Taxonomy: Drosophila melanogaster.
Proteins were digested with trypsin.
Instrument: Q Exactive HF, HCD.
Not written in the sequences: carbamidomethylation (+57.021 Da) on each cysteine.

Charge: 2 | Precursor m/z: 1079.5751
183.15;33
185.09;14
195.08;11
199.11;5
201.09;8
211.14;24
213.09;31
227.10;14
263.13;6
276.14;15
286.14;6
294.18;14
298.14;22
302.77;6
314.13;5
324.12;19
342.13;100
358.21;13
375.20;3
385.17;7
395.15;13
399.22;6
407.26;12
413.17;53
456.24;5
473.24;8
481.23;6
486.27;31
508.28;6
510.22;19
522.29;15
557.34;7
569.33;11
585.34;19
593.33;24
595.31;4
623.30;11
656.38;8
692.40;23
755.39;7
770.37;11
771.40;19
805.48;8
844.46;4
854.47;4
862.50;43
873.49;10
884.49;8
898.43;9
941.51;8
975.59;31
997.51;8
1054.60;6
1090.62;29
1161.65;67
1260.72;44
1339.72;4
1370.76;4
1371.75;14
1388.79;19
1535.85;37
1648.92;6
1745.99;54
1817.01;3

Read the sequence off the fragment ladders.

Precursor at m/z 1079.5751 and 2+, hence neutral mass 2157.136 Da.

Reading from the C-terminal end, the y series starts at water plus a proton (19.018):
y2 294.18: +275.16 = a gap that may be F + K (this step gives no order)
y3 407.26: +113.08 = L/I
y4 522.29: +115.03 = D
y5 593.33: +71.04 = A
y6 692.40: +99.07 = V
y7 805.48: +113.08 = L/I
y8 862.50: +57.02 = G
y9 975.59: +113.09 = L/I
y10 1090.62: +115.03 = D
y11 1161.65: +71.03 = A
y12 1260.72: +99.07 = V
y13 1388.79: +128.07 = Q
y14 1535.85: +147.06 = F
y15 1648.92: +113.07 = L/I
y16 1745.99: +97.07 = P
y17 1817.01: +71.02 = A
Between the last y ion and the whole peptide (MH+): 341.13 = an unresolved gap

Reading from the N-terminal end, the b series starts at a proton (1.007):
b2 213.09: +212.08 = a gap that may be D + P (this step gives no order)
b3 342.13: +129.04 = E
b4 413.17: +71.04 = A
b5 510.22: +97.05 = P
b6 623.30: +113.08 = L/I
b7 770.37: +147.07 = F
b8 898.43: +128.06 = Q
b9 997.51: +99.08 = V

What the steps support is [212.08 Da]EAPLFQVADLGLVADL[275.16 Da]; they leave the rest open. Any L could be I.

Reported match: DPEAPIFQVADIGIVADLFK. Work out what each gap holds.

- DP: calculated 212.080, observed 212.08
- FK: calculated 275.163, observed 275.16
Peptide mass: 2157.136 Da (calculated).

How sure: 0.99
Peaks accounted for: 342.13 is b3; 1161.65 is y11; 1745.99 is y16; 413.17 is b4; 1260.72 is y12; 862.50 is y8; 1535.85 is y14; 183.15 is int(PI-CO); 975.59 is y9; 486.27 is int(PIFQ); 213.09 is b2; 1090.62 is y10; 211.14 is int(PI); 593.33 is y5; 692.40 is y6; 298.14 is int(PEA); 510.22 is b5; 1388.79 is y13; 324.12 is b3-H2O; 585.34 is int(PIFQV); 276.14 is int(FQ); 522.29 is y4; 294.18 is y2; 185.09 is a2; 227.10 is int(PE); 1371.75 is y13-NH3; 358.21 is int(PIF); 395.15 is b4-H2O; 407.26 is y3; 623.30 is b6; 195.08 is b2-H2O; 770.37 is b7; 873.49 is y16++; 898.43 is b8; 997.51 is b9; 656.38 is int(PIFQVA); 201.09 is int(EA); 805.48 is y7; 385.17 is a4; 508.28 is int(PEAPI); 399.22 is int(VADI); 286.14 is int(VAD); 1648.92 is y15; 199.11 is int(PE-CO); 314.13 is a3; 595.31 is a6; 1370.76 is y13-H2O; 1817.01 is y17